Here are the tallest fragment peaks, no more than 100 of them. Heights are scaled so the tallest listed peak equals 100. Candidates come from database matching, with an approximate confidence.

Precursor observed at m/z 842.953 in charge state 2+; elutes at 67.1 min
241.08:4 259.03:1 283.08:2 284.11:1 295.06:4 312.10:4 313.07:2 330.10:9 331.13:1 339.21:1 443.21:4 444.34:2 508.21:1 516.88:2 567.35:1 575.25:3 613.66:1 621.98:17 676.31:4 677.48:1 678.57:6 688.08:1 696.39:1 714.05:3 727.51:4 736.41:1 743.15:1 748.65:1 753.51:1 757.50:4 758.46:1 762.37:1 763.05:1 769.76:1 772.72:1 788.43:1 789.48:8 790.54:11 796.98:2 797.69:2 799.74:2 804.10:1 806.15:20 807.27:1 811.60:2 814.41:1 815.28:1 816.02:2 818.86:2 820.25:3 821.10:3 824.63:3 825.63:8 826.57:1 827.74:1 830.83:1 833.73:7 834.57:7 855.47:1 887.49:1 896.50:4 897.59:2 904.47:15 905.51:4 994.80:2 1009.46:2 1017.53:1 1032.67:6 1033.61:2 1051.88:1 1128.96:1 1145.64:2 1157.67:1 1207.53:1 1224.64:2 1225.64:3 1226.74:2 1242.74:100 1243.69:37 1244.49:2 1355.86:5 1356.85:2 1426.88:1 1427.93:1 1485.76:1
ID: (cam)-NSAIPLKDLTNTNAR (0.85)
PTMs: carbamidomethylation on the N-terminus; Chemical formula: C70H121N23O25; Intensity explained: 63%; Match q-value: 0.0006; Protein match: 2,3,4,5-tetrahydropyridine-2,6-dicarboxylate N-acetyltransferase (dapH, A6QGU8); Residues: 80-94; Neutral mass: 1683.891 Da
Assigned peaks:
* 241.08 = b2-H2O
* 312.10 = b3-H2O
* 330.10 = b3
* 575.25 = y5
* 621.98 = y11++
* 676.31 = y6
* 677.48 = y6 13C
* 678.57 = y12++
* 714.05 = y13++
* 757.50 = y14++
* 789.48 = y7
* 896.50 = b8
* 897.59 = b8 13C
* 904.47 = y8
* 905.51 = y8 13C
* 1032.67 = y9
* 1033.61 = y9 13C
* 1145.64 = y10
* 1224.64 = b11
* 1225.64 = y11-NH3
* 1226.74 = y11-NH3 13C
* 1242.74 = y11
* 1243.69 = y11 13C
* 1355.86 = y12
* 1356.85 = y12 13C

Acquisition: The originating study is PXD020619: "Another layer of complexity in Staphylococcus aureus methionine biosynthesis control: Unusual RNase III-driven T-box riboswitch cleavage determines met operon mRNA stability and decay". The analysed material came from Staphylococcus aureus subsp. aureus str. Newman. The sample: strain: Newman; material: cells; medium: chemically defined medium without methionine; treatment: methionine addition after methionine deprivation; dose: 10 mM methionine; time: 240 min after methionine addition; method: Orbitrap Elite, label-free. Digestion was done with trypsin. Peptides were fragmented with CID. Fragment masses are of low resolution, good to about 0.5 m/z.